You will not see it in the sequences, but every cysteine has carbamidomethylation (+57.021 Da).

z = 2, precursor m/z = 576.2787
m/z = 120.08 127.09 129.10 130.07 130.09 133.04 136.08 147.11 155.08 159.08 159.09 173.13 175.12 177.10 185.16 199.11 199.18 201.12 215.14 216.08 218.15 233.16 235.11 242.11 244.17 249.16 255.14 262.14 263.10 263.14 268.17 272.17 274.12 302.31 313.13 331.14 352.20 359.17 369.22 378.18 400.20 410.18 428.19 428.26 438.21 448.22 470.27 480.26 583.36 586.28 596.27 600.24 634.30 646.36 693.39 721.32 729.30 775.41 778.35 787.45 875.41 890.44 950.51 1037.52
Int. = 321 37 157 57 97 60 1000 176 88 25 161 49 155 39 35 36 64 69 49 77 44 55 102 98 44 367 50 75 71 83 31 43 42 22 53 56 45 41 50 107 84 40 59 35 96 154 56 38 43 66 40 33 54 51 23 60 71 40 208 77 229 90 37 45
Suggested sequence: LYPGSWWDK, confident
Monoisotopic mass: 1150.5447 Da
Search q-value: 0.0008
Protein match: Potassium-transporting ATPase alpha chain 2 (Atp12a, Q9Z1W8)
Position in protein: 1023-1031
Neutral mass: 1150.543 Da
Residues whose order the peaks leave open: L1-Y2
What each peak is:
147.11 → y1
262.14 → y2
448.22 → y3
634.30 → y4
721.32 → y5
778.35 → y6
875.41 → y7
438.21 → y7 2+
129.10 → y1-H2O
130.09 → y1-NH3
249.16 → a2
127.09 → int(PG-CO)
155.08 → int(PG)
242.11 → int(PGS)
274.12 → int(SW)
313.13 → int(GSW-H2O)
331.14 → int(GSW)
428.19 → int(PGSW)
729.30 → int(PGSWWD)
136.08 → imm(Y)
159.09 → imm(W)

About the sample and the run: The material is from Mus musculus. Experimental condition: material: prostate; treatment: untreated; time: 8 weeks. For digestion, trypsin was used. Peptides were fragmented with HCD and the spectra were recorded on Q Exactive.